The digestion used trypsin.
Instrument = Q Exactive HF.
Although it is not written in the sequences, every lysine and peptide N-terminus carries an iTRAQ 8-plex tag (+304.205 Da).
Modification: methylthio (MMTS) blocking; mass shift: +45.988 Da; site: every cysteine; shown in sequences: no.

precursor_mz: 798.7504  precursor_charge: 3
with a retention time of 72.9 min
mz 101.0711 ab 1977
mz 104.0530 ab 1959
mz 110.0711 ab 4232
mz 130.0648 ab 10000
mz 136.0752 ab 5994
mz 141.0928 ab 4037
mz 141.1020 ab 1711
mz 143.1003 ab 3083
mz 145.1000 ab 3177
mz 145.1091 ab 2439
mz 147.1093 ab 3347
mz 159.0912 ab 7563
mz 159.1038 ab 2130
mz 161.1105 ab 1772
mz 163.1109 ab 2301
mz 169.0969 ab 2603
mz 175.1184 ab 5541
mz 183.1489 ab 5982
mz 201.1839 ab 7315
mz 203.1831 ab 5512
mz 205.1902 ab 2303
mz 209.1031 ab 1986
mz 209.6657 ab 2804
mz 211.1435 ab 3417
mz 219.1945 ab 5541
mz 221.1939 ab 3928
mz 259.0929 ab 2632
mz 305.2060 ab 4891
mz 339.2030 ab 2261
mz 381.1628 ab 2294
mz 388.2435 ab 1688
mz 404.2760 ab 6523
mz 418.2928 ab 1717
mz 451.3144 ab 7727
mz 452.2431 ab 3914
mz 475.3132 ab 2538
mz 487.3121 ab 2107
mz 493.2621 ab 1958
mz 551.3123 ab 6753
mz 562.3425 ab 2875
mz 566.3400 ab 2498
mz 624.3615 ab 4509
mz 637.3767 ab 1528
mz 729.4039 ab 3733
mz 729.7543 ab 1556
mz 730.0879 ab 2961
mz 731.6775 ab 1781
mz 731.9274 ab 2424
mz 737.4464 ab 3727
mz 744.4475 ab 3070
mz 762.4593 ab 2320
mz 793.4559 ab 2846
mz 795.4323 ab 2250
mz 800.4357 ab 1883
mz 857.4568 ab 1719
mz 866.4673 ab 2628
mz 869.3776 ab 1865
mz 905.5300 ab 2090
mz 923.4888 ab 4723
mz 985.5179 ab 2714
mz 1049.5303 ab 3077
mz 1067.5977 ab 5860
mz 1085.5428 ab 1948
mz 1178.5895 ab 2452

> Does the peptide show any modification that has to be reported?
Yes - oxidation on M1.

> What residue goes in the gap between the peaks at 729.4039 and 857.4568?
Here the gap is 128.0529, a match for glutamine (Q) with its residue mass of 128.0586.

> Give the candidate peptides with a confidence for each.
M[+15.9949]VPFAGWSMPIQYKD (high)

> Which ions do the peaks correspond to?
- Imm-Q, 101.0711
- Imm-M, 104.0530
- Imm-Y, 136.0752
- Imm-W, 159.0912
- b1, 452.2431
- b2-CH4SO, 487.3121
- b2, 551.3123
- y2, 566.3400
- y3, 729.4039
- b4, 795.4323
- y4, 857.4568
- b5, 866.4673
- b6, 923.4888
- y6, 1067.5977
- b8-H2O, 1178.5895

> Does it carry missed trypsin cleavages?
The peptide has 1, after K14.